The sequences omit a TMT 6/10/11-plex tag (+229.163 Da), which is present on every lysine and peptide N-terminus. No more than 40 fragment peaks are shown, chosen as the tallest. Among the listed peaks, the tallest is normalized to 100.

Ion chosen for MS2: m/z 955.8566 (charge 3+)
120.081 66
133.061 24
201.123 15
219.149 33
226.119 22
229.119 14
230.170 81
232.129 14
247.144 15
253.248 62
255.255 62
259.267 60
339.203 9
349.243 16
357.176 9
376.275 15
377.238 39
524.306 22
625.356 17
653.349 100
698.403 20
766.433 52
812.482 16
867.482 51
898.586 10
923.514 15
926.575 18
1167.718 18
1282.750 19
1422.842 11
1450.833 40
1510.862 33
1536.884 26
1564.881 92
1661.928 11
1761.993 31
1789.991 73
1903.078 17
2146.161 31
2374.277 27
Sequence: FFEITPEKNPQLQDLDIFVN - 99%
PTMs: only the fixed ones | Chemical formula: C128[13C]8H207N27[15N]2O38 | Theoretical neutral mass: 2864.5366 Da | Error: +4.0 ppm | Share of listed intensity explained: 76% | Bond coverage: 14 of 19 | Precursor neutral mass: 2864.548 Da | Order taken from the database: P6-K8, Q13-D14, L15-D16, I17-F18
Fragment ions: 120.081 is immonium F, 133.061 is y1, 201.123 is internal-DL-CO, 219.149 is internal-FV-CO, 226.119 is internal-PQ, 229.119 is internal-DL, 230.170 is whole tag, 232.129 is y2, 247.144 is internal-FV, 339.203 is internal-PQL, 349.243 is a1, 357.176 is internal-LQD, 377.238 is b1, 524.306 is b2, 625.356 is a3, 653.349 is b3, 698.403 is internal-PEKN, 766.433 is b4, 867.482 is b5, 923.514 is internal-PEKNPQ, 1422.842 is a8, 1450.833 is b8, 1536.884 is a9, 1564.881 is b9, 1661.928 is b10, 1761.993 is a11, 1789.991 is b11, 1903.078 is b12, 2146.161 is b14, 2374.277 is b16

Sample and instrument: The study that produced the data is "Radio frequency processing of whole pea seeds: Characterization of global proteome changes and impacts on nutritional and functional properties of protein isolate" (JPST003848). The biological source of the sample is Lathyrus oleraceus subsp. oleraceus. Cleaved with trypsin. Instrument = Q Exactive.